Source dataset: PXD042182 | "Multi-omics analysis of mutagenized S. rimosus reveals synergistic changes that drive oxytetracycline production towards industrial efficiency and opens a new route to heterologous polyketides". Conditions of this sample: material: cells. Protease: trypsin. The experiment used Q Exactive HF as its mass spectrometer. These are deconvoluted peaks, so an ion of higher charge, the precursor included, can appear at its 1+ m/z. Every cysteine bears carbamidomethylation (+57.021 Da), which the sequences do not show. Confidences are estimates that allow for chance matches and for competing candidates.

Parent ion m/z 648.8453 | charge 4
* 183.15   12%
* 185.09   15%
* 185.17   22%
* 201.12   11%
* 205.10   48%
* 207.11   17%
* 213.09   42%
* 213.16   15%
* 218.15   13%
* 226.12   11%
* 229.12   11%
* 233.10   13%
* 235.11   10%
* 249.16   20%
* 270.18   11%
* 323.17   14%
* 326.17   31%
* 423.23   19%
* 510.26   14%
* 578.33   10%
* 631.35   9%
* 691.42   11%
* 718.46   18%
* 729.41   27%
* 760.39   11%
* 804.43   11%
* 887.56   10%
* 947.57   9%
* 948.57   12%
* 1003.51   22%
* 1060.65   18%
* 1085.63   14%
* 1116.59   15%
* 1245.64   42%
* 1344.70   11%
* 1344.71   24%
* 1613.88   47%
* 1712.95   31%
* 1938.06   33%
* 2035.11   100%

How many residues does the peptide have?
24 residues long.

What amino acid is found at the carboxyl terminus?
Lysine, symbol K.

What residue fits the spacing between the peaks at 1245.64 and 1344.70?
Gap: 99.06 | Match: valine (V) | Residue mass: 99.07

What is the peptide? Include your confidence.
TMPDLPPQVGVLVELDKENAEVAK
Certainty: 0.99
Alternatives: none

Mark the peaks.
185.09 internal-PD-CO
185.17 internal-VL-CO
201.12 y2-NH3
205.10 a2
213.09 internal-PD
213.16 internal-VL
218.15 y2
226.12 internal-PQ
229.12 internal-DL
233.10 b2
270.18 internal-GVL
323.17 internal-PPQ
326.17 internal-PDL
423.23 internal-PDLP
578.33 internal-PPQVGV
631.35 y6
729.41 y13²⁺
760.39 y7
1003.51 y9
1116.59 y10
1245.64 y11
1344.70 y12
1613.88 y15
1712.95 y16
1938.06 y18
2035.11 y19

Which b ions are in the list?
b2.